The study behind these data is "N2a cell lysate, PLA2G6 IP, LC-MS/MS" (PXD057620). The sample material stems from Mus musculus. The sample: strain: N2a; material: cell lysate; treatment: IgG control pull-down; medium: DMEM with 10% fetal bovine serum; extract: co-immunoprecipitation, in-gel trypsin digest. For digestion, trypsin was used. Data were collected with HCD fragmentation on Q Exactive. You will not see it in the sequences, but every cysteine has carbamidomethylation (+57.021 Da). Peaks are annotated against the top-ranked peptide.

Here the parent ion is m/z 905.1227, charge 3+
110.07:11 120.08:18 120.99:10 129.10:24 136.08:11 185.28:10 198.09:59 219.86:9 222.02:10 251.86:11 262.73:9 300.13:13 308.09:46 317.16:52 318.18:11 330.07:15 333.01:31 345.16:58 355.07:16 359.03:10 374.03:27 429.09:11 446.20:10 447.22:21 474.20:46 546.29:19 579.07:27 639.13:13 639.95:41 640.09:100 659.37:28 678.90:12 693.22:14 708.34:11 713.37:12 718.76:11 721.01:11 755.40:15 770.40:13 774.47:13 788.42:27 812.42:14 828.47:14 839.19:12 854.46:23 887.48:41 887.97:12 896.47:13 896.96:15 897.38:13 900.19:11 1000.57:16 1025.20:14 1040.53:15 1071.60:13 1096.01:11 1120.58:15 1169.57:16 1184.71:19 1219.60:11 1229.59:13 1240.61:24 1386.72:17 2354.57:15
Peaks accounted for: 120.08 is Imm-F, 129.10 is y1-H2O, 198.09 is b2, 317.16 is a3, 318.18 is y3, 345.16 is b3, 446.20 is a4, 447.22 is y4, 474.20 is b4, 546.29 is y5, 659.37 is y6, 770.40 is y7-H2O, 788.42 is y7, 887.48 is y8, 1000.57 is y9, 1071.60 is y10, 1120.58 is y21 2+, 1386.72 is y13
Best hit: (+26.02)-NGFEPASLKEEVGEEAIVELVENGK
Probability: 90%
Modified residues: an acetaldehyde adduct on the N-terminus
Calculated mass: 2712.3494 Da
Mass error: -1.2 ppm
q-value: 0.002
Protein match: Myosin-9 (Myh9, Q8VDD5)
Protein's organism: Mus musculus
Order taken from the database: N1-G2, P5-V12, G13-E15, N23-K25